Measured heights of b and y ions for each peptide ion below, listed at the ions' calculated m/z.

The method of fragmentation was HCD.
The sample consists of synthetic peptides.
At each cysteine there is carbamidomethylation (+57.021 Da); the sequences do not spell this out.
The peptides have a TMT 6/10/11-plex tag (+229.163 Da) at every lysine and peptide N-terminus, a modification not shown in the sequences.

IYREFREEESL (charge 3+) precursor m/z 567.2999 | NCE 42
132.102 100 y_1
219.134 65 y_2
331.713 37 b_3^2
343.254 72 b_1
396.234 23 b_4^2
469.768 24 b_5^2
506.318 32 b_2
547.819 9 b_6^2
597.791 5 y_9^2
612.340 6 b_7^2
676.862 9 b_8^2
679.323 15 y_10^2
741.383 10 b_9^2
909.431 14 y_7
938.530 5 b_5
1038.474 10 y_8

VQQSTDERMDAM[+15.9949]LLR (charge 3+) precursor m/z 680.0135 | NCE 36
175.119 33 y_1
288.203 3 y_2
329.239 14 b_1
401.287 5 y_3
457.297 15 b_2
511.268 2 y_8^2
575.789 30 y_9^2
585.356 13 b_3
587.307 7 b_8^2
619.360 9 y_5
672.388 11 b_4
710.340 36 b_10^2
734.387 4 y_6
745.859 14 b_11^2
773.435 7 b_5
819.377 12 b_12^2
865.427 7 y_7
875.919 5 b_13^2
888.462 100 b_6
932.461 4 b_14^2
1017.505 7 b_7

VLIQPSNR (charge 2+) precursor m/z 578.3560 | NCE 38
175.119 74 y_1
289.162 8 y_2
329.239 100 b_1
376.194 3 y_3
442.323 94 b_2
473.247 37 y_4
555.407 62 b_3
601.305 14 y_5
683.465 47 b_4
714.389 19 y_6
827.473 22 y_7
867.550 2 b_6

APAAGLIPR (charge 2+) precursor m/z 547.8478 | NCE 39
175.119 23 y_1
272.172 44 y_2
301.207 95 b_1
385.256 5 y_3
397.748 4 y_8^2
398.260 3 b_2
469.297 8 b_3
498.340 2 y_4
540.334 8 b_4
555.361 8 y_5
597.356 53 b_5
626.398 11 y_6
697.436 10 y_7
710.440 69 b_6
794.488 100 y_8
823.524 21 b_7

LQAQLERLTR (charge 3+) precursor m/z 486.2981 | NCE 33
175.119 82 y_1
273.180 64 y_4^2
276.167 16 y_2
343.254 34 b_1
389.251 32 y_3
394.243 7 y_6^2
458.272 7 y_7^2
471.313 100 b_2
493.791 13 y_8^2
534.822 39 b_7^2
542.350 72 b_3
557.820 53 y_9^2
591.364 10 b_8^2
641.888 62 b_9^2
670.409 59 b_4
783.493 11 b_5
912.535 15 b_6

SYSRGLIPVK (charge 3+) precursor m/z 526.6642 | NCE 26
286.702 35 y_3^2
362.203 34 b_4^2
376.276 39 y_1
390.714 7 b_5^2
447.256 9 b_6^2
475.344 7 y_2
503.798 48 b_7^2
552.324 5 b_8^2
572.397 100 y_3
601.858 14 b_9^2
631.395 5 y_9^2
855.586 14 y_6
1006.588 7 b_7

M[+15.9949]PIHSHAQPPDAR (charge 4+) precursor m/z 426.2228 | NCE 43
175.119 19 y_1
181.095 3 y_3^2
229.622 3 y_4^2
246.156 100 y_2
278.148 3 y_5^2
361.183 8 y_3
362.704 7 b_4^2
377.206 30 b_1
406.220 4 b_5^2
458.236 21 y_4
474.258 2 b_2
474.750 4 b_6^2
510.268 2 b_7^2
555.289 14 y_5
587.342 8 b_3
724.401 5 b_4
754.384 1 y_7
811.433 4 b_5

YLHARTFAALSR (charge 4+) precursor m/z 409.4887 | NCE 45
175.119 59 y_1
262.151 46 y_2
290.843 5 b_5^3
322.192 24 b_3^2
357.710 3 b_4^2
375.235 26 y_3
393.234 100 b_1
435.761 12 b_5^2
446.272 20 y_4
461.267 4 y_8^2
486.285 4 b_6^2
496.785 3 y_9^2
506.318 57 b_2
517.309 9 y_5
559.819 4 b_7^2
565.315 2 y_10^2
595.338 2 b_8^2
643.377 12 b_3
664.378 6 y_6
714.414 6 b_4
765.425 5 y_7

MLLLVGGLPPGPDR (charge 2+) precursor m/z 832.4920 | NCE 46
175.119 46 y_1
290.146 1 y_2
361.211 100 b_1
387.199 6 y_3
444.220 5 y_4
474.295 82 b_2
541.273 9 y_5
587.379 62 b_3
638.326 24 y_6
700.463 35 b_4
751.410 2 y_7
799.531 8 b_5
808.431 3 y_8
856.553 8 b_6
865.453 9 y_9
913.574 9 b_7
964.521 7 y_10
1077.605 6 y_11
1190.689 5 y_12
1303.773 3 y_13

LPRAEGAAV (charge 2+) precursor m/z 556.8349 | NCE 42
118.086 36 y_1
189.123 46 y_2
260.160 2 y_3
334.226 4 b_4^2
343.254 100 b_1
398.748 48 b_5^2
427.258 24 b_6^2
440.307 4 b_2
462.777 27 b_7^2
498.295 16 b_8^2
517.262 1 y_6
673.363 3 y_7
770.416 67 y_8
796.488 3 b_5
853.509 7 b_6
924.546 8 b_7
995.584 3 b_8

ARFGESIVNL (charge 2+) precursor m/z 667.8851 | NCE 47
132.102 13 y_1
246.145 15 y_2
301.207 19 b_1
395.724 77 b_5^2
439.240 100 b_6^2
457.308 14 b_2
495.782 23 b_7^2
545.329 6 y_5
602.338 2 b_9^2
661.398 4 b_4
790.441 33 b_5
877.473 31 b_6
878.462 15 y_8
990.557 7 b_7

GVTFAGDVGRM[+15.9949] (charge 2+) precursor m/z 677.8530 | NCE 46
166.053 16 y_1
287.192 100 b_1
361.169 1 y_7^2
386.260 72 b_2
478.244 8 y_4
487.308 72 b_3
595.330 1 b_10^2
634.376 51 b_4
705.413 19 b_5
762.435 11 b_6
877.462 62 b_7
976.530 4 b_8
1033.552 5 b_9

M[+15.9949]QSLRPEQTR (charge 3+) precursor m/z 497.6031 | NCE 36
175.119 21 y_1
276.167 2 y_2
315.664 13 y_5^2
377.206 2 b_1
393.714 2 y_6^2
404.225 13 y_3
431.244 3 b_5^2
450.257 12 y_7^2
493.773 8 y_8^2
505.264 4 b_2
533.268 7 y_4
544.292 4 b_7^2
557.802 29 y_9^2
592.296 6 b_3
608.321 4 b_8^2
630.321 100 y_5
658.845 1 b_9^2
705.380 3 b_4